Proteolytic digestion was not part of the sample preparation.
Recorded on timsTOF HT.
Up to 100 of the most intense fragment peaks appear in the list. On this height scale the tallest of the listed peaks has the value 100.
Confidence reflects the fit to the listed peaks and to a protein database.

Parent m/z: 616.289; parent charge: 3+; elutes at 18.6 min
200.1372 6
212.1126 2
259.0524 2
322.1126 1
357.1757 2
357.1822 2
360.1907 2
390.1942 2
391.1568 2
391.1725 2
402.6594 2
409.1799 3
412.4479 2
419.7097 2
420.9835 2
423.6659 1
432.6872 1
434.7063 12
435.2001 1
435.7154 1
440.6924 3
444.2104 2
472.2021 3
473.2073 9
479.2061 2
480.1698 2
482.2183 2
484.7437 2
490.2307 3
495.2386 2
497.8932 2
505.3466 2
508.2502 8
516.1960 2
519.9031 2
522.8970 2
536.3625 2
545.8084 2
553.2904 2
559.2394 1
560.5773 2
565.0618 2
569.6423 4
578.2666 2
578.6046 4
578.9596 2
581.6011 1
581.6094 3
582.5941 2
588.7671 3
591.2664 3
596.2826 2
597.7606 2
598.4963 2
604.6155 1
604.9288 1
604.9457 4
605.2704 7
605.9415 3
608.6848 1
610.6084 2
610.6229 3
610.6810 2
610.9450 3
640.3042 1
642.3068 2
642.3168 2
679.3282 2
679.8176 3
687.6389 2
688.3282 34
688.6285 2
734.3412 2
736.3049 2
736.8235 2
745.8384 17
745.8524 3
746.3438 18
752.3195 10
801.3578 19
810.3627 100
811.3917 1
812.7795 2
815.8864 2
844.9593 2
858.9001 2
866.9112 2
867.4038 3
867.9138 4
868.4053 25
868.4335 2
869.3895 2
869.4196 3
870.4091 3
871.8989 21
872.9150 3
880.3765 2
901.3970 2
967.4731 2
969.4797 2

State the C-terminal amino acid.
It is lysine (K).

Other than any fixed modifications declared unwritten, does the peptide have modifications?
No, there is none to report.

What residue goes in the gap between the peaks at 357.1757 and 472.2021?
A gap of 115.0264 fits aspartate (D), residue mass 115.0269.

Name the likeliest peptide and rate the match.
NIEDPSSHVPEFSSSSK
Estimated confidence: 99%

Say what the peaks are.
a2 at 200.1372; b3 at 357.1757; y4-18 at 390.1942; int. PSSH at 409.1799; y8^2 at 434.7063; b8^2 at 440.6924; a4 at 444.2104; b4 at 472.2021; b9^2 at 490.2307; y5 at 495.2386; int. PSSHV at 508.2502; y16^3 at 578.2666; y11^2 at 596.2826; p-17^3 at 610.6084; p-17^3 iso1 at 610.9450; y6 at 642.3068; y13-18^2 at 679.3282; y13-17^2 at 679.8176; y13^2 at 688.3282; y14-18^2 at 736.8235; y14^2 at 745.8384; y14^2 iso1 at 746.3438; y15-18^2 at 801.3578; y15^2 at 810.3627; y16^2 at 866.9112; y8 at 868.4053; b8 at 880.3765; y9 at 967.4731